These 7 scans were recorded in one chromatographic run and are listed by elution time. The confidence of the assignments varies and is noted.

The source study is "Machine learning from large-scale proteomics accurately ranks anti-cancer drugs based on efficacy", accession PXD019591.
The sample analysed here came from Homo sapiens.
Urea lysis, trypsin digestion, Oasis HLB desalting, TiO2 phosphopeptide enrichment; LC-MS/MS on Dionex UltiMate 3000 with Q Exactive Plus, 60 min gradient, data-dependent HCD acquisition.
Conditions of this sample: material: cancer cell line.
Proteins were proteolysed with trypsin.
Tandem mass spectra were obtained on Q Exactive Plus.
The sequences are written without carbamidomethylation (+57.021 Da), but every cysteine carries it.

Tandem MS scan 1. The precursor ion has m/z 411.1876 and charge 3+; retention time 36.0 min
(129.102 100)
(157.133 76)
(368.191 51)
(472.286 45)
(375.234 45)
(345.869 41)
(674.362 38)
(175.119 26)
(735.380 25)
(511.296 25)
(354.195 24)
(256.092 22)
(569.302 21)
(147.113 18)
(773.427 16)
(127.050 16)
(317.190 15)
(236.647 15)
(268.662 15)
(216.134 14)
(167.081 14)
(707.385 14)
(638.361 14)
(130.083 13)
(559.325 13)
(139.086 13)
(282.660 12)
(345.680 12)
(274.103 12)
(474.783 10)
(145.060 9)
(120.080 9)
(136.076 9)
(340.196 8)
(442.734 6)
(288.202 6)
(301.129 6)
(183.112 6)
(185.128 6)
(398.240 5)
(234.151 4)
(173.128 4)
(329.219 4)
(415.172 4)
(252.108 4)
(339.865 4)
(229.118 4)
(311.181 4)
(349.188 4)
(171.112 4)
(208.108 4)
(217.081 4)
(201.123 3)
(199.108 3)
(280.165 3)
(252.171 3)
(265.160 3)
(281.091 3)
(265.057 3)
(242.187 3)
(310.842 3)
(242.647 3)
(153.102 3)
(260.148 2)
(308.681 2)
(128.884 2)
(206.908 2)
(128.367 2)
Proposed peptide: SKLS(+79.97)PS(+79.97)PSLR
How sure: 99%
Modifications: phosphorylation on S4 and phosphorylation on S6 | Theoretical neutral mass: 1230.5411 Da | Measured neutral mass: 1230.541 Da | Order not shown by the fragments: S1-K2, S4-S6
Assigned peaks:
175.12  y1
199.11  b2-17
216.13  b2
236.65  y4^2+
288.20  y2
329.22  b3
375.23  y3
398.24  b4-98
472.29  y4
638.36  y6-98

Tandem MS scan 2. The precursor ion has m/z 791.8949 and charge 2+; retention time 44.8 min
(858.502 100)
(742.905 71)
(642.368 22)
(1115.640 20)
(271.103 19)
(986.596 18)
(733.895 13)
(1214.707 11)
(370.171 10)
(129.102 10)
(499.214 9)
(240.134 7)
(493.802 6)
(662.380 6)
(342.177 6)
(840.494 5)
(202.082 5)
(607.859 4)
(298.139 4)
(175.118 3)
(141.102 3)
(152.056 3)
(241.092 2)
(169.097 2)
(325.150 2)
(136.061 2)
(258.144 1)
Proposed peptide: SNS(+79.97)VEKPVSSILSR
How sure: 99%
Modifications: phosphorylation on S3 | Theoretical neutral mass: 1581.7764 Da | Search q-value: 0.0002 | Measured neutral mass: 1581.775 Da | Order not shown by the fragments: S1-N2, P7-V8, S9-S13
Assigned peaks:
175.12  y1
202.08  b2
240.13  internal EK-18
258.14  internal EK
271.10  b3-98
370.17  b4-98
493.80  y9^2+
499.21  b5-98
607.86  y11^2+
642.37  y12-98^2+
662.38  y6
742.91  precursor-98^2+
840.49  y8-18
858.50  y8
986.60  y9
1115.64  y10
1214.71  y11

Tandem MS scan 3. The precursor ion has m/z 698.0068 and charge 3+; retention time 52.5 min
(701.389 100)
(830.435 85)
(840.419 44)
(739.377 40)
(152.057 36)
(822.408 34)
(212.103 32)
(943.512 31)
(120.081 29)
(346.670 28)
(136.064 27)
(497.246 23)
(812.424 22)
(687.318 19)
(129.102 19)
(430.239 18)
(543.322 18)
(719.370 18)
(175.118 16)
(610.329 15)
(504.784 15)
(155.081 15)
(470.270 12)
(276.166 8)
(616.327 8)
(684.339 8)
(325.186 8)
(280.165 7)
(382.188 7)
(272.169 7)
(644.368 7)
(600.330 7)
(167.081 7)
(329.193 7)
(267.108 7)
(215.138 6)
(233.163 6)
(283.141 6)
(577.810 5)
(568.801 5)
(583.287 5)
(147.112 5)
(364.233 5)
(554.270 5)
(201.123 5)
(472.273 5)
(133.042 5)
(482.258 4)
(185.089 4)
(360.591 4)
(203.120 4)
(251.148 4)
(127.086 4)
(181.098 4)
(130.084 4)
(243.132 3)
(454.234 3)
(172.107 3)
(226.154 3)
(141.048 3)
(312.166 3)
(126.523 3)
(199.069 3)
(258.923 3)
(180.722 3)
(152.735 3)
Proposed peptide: GS(+79.97)RVDIETPNLEGTLTGPR
How sure: 98%
Modifications: phosphorylation on S2 | Theoretical neutral mass: 2090.9998 Da | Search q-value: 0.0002 | Measured neutral mass: 2090.999 Da | Order not shown by the fragments: G1-T8, P9-N10
Assigned peaks:
127.09  internal GP-28
155.08  internal GP
175.12  y1
212.10  internal PN
215.14  internal TL
243.13  internal IE
272.17  y2
312.17  y3-17
325.19  internal PNL
329.19  y3
430.24  y4
497.25  b5-98
543.32  y5
568.80  y11-18^2+
577.81  y11^2+
610.33  b6-98
644.37  y6
684.34  y13-17^2+
701.39  y7
739.38  b7-98
812.42  y8-18
830.44  y8
840.42  b8-98
943.51  y9

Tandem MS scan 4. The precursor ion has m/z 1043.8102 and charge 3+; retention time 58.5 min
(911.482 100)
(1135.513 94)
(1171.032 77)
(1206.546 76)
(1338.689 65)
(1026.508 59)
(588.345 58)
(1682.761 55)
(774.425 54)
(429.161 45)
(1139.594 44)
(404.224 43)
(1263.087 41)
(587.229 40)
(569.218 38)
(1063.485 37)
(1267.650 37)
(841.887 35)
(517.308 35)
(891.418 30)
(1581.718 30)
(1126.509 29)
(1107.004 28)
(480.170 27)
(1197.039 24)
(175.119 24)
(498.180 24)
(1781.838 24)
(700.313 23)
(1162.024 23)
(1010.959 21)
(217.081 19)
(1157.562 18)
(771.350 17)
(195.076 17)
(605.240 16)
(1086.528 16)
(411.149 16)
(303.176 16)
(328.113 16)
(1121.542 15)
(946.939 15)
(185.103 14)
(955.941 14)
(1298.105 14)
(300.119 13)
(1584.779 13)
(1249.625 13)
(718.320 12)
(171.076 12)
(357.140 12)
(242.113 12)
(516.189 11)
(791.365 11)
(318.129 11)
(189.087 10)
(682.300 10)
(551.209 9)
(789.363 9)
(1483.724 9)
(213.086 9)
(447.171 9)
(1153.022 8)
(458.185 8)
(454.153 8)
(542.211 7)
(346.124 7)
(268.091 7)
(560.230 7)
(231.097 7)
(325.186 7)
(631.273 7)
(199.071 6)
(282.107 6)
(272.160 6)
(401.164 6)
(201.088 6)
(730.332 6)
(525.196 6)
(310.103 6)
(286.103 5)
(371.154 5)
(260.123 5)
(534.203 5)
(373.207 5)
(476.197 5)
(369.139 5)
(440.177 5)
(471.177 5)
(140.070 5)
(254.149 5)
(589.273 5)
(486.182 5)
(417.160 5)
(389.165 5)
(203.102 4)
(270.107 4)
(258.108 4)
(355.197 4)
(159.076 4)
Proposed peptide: ETDTSALAAGSSQEVTY(+79.97)AQLDHWALTQR
How sure: 99%
Modifications: phosphorylation on Y17 | Theoretical neutral mass: 3128.4088 Da | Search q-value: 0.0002 | Measured neutral mass: 3128.409 Da | Order not shown by the fragments: E1-T2, S12-Q13
Assigned peaks:
159.08  internal SA
171.08  internal TS-18
175.12  y1
189.09  internal TS
199.07  internal TD-18
203.10  a2
213.09  b2-18
217.08  internal TD
231.10  b2
242.11  internal TSA-18
254.15  internal SAL-18
258.11  internal QE
260.12  internal TSA
272.16  internal SAL
303.18  y2
318.13  a3
328.11  b3-18
346.12  b3
373.21  internal TSAL
404.22  y3
429.16  b4-18
447.17  b4
516.19  b5-18
517.31  y4
534.20  b5
587.23  b6-18
588.35  y5
605.24  b6
700.31  b7-18
718.32  b7
771.35  b8-18
774.43  y6
789.36  b8
791.37  y12^2+
841.89  y13^2+
891.42  y14^2+
911.48  y7
946.94  y15-18^2+
955.94  y15^2+
1010.96  y16-18^2+
1026.51  y8
1063.49  y17^2+
1107.00  y18^2+
1126.51  y19-18^2+
1135.51  y19^2+
1139.59  y9
1162.02  y20-18^2+
1171.03  y20^2+
1206.55  y21^2+
1263.09  y22^2+
1267.65  y10
1338.69  y11
1581.72  y12
1682.76  y13
1781.84  y14

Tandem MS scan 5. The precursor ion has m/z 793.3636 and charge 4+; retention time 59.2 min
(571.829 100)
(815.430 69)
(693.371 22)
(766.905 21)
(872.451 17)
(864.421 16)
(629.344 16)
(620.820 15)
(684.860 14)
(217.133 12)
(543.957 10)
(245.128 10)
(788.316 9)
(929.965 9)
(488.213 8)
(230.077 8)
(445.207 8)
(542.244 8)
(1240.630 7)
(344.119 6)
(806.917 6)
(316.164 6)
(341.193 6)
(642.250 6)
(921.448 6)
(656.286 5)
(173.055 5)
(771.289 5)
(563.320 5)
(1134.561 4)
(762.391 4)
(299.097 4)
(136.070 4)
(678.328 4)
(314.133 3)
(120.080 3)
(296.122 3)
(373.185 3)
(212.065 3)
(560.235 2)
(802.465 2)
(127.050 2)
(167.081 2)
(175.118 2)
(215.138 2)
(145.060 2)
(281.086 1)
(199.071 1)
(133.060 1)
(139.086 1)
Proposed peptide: DGGNPFAEPSELDNPFQDPAVIQHRPS(+79.97)R
How sure: 90%
Modifications: phosphorylation on S27 | Theoretical neutral mass: 3169.4255 Da | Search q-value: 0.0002 | Measured neutral mass: 3169.425 Da | Order not shown by the fragments: D1-G2, P5-E8, P9-D13, P15-Q17, P19-S27
Assigned peaks:
120.08  F immonium
145.06  a2
173.06  b2
175.12  y1
212.07  b3-18
217.13  internal PF-28
230.08  b3
245.13  internal PF
296.12  internal EPS-18
314.13  internal EPS
316.16  internal PFA
341.19  y3-98
344.12  b4
373.19  internal PFQ
445.21  internal PFAE
488.21  internal PFQD
542.24  internal PSELD
571.83  y10-98^2+
620.82  y10^2+
629.34  y11-98^2+
642.25  b7-17
656.29  internal PSELDN
678.33  y11^2+
693.37  y12-98^2+
766.91  y13-98^2+
771.29  b8-17
788.32  b8
815.43  y14-98^2+
864.42  y14^2+
872.45  y15-98^2+
921.45  y15^2+
929.97  y16-98^2+
1240.63  y10

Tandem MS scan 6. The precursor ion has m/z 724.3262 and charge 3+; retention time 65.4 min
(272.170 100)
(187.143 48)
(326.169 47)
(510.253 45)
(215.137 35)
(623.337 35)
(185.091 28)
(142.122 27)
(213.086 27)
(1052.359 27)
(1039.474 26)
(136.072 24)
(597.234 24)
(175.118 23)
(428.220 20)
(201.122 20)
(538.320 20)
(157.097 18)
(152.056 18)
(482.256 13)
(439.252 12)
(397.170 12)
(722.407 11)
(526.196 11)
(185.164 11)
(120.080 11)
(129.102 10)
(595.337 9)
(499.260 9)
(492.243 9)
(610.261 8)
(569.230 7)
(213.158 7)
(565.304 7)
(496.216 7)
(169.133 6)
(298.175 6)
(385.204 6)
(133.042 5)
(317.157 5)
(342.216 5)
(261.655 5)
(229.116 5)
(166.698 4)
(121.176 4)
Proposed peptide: LTPSPDIIVLS(+79.97)DNEASS(+79.97)PR
How sure: 80%
Could also be: LTPSPDIIVLS(+79.97)DNEAS(+79.97)SPR (5%)
The site of the modification is ambiguous.
Measured neutral mass: 2169.957 Da
Assigned peaks (top candidate):
175.12  y1
187.14  a2
215.14  b2
272.17  y2
326.17  internal PDI
397.17  internal PSPD
428.22  y4-98
439.25  internal PDII
499.26  y5-98
510.25  internal PSPDI
526.20  y4
538.32  internal PDIIV
569.23  y10-98^2+
597.23  y5
623.34  internal PSPDII

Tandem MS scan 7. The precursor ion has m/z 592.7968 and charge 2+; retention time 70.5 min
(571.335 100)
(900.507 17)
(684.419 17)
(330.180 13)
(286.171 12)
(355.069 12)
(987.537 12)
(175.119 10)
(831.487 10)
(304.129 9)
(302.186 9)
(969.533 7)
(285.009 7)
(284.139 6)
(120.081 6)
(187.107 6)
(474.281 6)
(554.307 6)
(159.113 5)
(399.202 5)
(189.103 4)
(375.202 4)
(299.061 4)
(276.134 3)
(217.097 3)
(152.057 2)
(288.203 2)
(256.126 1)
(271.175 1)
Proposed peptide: VSS(+79.97)FLPWIR
How sure: 99%
Modifications: phosphorylation on S3 | Theoretical neutral mass: 1183.5791 Da | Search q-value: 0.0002 | Measured neutral mass: 1183.579 Da | Order not shown by the fragments: V1-S2
Assigned peaks:
120.08  F immonium
159.11  a2
175.12  y1
187.11  b2
256.13  b3-98
271.18  y2-17
284.14  internal PW
286.17  y4^2+
288.20  y2
474.28  y3
554.31  y4-17
571.34  y4
684.42  y5
831.49  y6
900.51  y7-98
987.54  y8-98